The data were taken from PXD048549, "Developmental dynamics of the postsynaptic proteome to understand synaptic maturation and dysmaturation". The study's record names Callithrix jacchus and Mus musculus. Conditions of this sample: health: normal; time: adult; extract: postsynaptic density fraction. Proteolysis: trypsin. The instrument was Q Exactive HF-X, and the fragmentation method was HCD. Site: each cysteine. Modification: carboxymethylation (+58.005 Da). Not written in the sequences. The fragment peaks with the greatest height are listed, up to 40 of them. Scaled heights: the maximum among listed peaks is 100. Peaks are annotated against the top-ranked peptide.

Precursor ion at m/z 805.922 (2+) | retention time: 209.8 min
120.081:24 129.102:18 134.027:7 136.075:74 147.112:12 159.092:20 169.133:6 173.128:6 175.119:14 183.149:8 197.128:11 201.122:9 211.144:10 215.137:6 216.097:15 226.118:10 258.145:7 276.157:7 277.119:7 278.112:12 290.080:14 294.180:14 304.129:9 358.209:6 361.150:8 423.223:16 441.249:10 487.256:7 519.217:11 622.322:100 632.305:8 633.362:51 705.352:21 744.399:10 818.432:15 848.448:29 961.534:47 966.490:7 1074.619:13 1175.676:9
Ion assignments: 120.08 Imm-F; 129.10 y1-H2O; 136.08 Imm-Y; 147.11 y1; 173.13 internal LS-CO; 183.15 internal PL-CO; 197.13 internal TI-H2O; 201.12 internal LS; 211.14 internal PL; 215.14 internal TI; 216.10 internal NT; 226.12 internal QP; 258.15 y2-H2O; 276.16 y2; 277.12 internal FE; 278.11 internal YN; 304.13 b3-H2O; 358.21 internal PLF; 423.22 y3; 487.26 internal PLFE; 519.22 b5-H2O; 632.31 b6-H2O; 633.36 y5; 744.40 y6-NH3; 848.45 y7; 961.53 y8; 1074.62 y9; 1175.68 y10
Top candidate: ASYNTILSQPLFEK - almost certain, 99%
PTMs: none
Matched intensity: 65%
Bond coverage: 8 of 13
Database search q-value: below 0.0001
Source protein: Family with sequence similarity 171 member A1 (FAM171A1, U3FNU5)
Taxon: Callithrix jacchus
Order not fixed by the main ion series: A1-N4, S8-Q9, P10-L11